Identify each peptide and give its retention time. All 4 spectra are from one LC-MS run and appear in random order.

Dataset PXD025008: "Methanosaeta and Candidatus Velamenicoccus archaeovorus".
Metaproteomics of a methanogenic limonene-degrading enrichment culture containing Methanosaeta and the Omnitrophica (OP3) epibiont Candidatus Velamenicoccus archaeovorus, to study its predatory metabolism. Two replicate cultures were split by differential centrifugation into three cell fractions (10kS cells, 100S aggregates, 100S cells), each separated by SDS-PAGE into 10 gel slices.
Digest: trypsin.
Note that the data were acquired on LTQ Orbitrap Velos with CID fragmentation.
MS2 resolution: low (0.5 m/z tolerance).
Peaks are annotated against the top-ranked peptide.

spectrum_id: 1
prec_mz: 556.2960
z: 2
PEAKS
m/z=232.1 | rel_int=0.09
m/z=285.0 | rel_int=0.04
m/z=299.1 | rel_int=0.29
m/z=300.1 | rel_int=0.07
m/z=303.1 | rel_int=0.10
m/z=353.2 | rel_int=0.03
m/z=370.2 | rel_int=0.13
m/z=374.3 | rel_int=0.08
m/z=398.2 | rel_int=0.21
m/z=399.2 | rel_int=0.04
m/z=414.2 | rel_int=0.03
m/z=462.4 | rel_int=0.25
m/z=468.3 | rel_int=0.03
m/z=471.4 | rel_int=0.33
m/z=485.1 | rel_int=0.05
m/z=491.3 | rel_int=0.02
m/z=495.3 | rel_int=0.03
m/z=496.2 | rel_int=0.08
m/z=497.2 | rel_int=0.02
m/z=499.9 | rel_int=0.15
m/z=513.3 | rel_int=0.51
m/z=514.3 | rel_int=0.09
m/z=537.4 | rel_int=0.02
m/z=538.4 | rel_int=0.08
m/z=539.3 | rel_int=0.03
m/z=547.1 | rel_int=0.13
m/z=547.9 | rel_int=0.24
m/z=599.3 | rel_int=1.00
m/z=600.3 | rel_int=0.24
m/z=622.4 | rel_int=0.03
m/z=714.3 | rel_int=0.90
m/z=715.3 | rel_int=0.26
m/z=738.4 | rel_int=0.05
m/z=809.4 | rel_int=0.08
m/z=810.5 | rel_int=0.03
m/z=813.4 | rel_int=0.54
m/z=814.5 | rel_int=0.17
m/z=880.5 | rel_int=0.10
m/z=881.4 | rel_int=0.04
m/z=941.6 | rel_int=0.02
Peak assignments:
- y6, 599.3
- y7, 714.3
- y8, 813.4
- b5, 513.3
- y9²⁺, 471.4
- b3, 299.1
- y7 isotope, 715.3
- y9-H2O²⁺, 462.4
- y6 isotope, 600.3
- b4, 398.2
- y8 isotope, 814.5
- y10²⁺, 499.9
- precursor-H2O²⁺, 547.1
- a4, 370.2
- b9, 880.5
- y3, 303.1
- b5 isotope, 514.3
- y2, 232.1
- b8, 809.4
- b5-NH3, 496.2
- y4, 374.3
- b7, 738.4
- b9 isotope, 881.4
- b4 isotope, 399.2
- y3-H2O, 285.0
- b5-H2O, 495.3
- b8 isotope, 810.5
- y9, 941.6
- b5-NH3 isotope, 497.2
Top hit: LGQVDPQAAGR (prob. 99%)
Eluted at 21.0 min

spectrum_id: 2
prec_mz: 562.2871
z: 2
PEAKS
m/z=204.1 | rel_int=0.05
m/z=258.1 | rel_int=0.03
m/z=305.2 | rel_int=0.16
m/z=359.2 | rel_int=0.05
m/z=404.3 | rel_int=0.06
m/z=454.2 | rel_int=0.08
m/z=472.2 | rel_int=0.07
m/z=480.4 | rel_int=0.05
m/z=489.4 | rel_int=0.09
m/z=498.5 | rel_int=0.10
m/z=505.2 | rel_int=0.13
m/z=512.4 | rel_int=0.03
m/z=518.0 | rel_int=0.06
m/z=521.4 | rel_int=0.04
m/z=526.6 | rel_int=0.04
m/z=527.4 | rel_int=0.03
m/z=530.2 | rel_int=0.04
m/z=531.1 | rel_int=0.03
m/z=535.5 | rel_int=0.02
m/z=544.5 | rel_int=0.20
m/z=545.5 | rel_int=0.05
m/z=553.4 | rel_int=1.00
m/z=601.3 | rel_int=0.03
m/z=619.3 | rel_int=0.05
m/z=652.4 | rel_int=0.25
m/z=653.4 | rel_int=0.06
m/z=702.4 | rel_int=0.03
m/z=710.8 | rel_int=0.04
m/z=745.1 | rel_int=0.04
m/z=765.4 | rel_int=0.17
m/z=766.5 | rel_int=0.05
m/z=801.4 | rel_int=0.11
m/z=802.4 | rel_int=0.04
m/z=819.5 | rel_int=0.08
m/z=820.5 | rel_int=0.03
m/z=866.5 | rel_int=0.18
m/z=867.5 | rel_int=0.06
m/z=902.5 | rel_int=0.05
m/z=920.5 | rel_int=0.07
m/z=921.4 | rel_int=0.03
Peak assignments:
- precursor-H2O²⁺, 553.4
- y6, 652.4
- y8, 866.5
- y7, 765.4
- y3, 305.2
- y5, 505.2
- b8-H2O, 801.4
- y9²⁺, 498.5
- y9-H2O²⁺, 489.4
- b8, 819.5
- b5-H2O, 454.2
- b5, 472.2
- b9, 920.5
- y6 isotope, 653.4
- y8 isotope, 867.5
- y4, 404.3
- b9-H2O, 902.5
- b4, 359.2
- y7 isotope, 766.5
- y2, 204.1
- b6, 619.3
- b8-H2O isotope, 802.4
- b8 isotope, 820.5
- b3, 258.1
- b6-H2O, 601.3
- b7-H2O, 702.4
- b9 isotope, 921.4
Top hit: AGETLM(ox)TVTGK (prob. 99%)
Eluted at 23.6 min

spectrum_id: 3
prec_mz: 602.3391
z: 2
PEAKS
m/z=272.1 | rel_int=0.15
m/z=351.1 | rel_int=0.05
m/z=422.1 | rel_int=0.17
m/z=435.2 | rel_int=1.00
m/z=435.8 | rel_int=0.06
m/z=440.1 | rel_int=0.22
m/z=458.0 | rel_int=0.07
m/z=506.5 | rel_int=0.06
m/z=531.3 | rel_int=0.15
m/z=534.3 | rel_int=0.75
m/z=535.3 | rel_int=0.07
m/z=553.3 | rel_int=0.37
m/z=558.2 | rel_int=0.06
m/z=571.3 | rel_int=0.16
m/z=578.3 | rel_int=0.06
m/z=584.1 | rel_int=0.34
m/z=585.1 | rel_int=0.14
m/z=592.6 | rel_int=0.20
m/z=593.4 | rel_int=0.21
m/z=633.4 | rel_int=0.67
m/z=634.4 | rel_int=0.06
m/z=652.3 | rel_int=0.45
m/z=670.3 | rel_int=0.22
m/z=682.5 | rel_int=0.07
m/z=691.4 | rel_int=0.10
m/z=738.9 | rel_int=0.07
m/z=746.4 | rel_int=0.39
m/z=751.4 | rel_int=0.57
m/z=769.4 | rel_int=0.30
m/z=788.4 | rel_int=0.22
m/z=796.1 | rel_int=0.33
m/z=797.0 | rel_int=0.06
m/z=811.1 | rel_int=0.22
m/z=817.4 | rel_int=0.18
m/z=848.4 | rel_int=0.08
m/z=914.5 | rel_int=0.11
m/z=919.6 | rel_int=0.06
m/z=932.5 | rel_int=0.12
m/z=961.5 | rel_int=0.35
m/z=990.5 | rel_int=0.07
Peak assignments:
- y3, 435.2
- y4, 534.3
- y5, 633.4
- b8-H2O, 751.4
- b7-H2O, 652.3
- y6, 746.4
- b6-H2O, 553.3
- y9, 961.5
- b8, 769.4
- b5-H2O, 440.1
- b7, 670.3
- precursor-H2O²⁺, 593.4
- y7, 817.4
- b6, 571.3
- a3 or y2, 272.1
- b9, 932.5
- b9-H2O, 914.5
- y4 isotope, 535.3
- y5 isotope, 634.4
Top hit: EIGSALVVYPR (prob. 99%)
Eluted at 46.5 min

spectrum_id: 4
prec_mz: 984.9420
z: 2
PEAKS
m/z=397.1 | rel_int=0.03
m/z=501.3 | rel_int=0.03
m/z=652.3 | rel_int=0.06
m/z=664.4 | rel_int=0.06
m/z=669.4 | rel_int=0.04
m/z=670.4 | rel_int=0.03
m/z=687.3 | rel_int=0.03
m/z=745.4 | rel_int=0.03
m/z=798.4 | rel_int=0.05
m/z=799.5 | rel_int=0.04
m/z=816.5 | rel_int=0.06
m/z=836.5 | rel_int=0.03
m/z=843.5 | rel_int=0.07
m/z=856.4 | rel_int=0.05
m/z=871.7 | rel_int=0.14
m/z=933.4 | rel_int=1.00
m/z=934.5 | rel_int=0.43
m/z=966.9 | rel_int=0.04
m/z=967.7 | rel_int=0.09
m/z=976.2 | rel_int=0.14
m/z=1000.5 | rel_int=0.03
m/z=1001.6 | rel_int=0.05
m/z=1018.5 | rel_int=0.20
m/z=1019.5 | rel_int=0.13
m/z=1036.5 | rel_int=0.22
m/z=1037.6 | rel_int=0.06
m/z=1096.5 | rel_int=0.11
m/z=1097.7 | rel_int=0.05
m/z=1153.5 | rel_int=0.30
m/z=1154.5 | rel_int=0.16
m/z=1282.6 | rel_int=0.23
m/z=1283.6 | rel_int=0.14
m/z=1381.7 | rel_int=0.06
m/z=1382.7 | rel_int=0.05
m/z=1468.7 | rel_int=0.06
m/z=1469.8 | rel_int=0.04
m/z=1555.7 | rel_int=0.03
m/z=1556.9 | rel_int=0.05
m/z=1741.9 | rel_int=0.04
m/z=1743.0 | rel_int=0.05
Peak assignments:
- y7, 933.4
- y7 isotope, 934.5
- y9, 1153.5
- y10, 1282.6
- b9, 1036.5
- b9-H2O, 1018.5
- y9 isotope, 1154.5
- y10 isotope, 1283.6
- y14²⁺, 871.7
- precursor-H2O²⁺, 976.2
- y8, 1096.5
- y4, 664.4
- b9 isotope, 1037.6
- b7, 816.5
- y11, 1381.7
- b7-H2O, 798.4
- y8 isotope, 1097.7
- y14 isotope, 1743.0
- b8-NH3, 856.4
- y11 isotope, 1382.7
- b6-H2O, 669.4
- y14, 1741.9
- y13, 1555.7
- b3-NH3, 397.1
- y6, 836.5
- b6, 687.3
Top hit: QVWSSVEGYPGDYYYR (prob. 99%)
Eluted at 54.7 min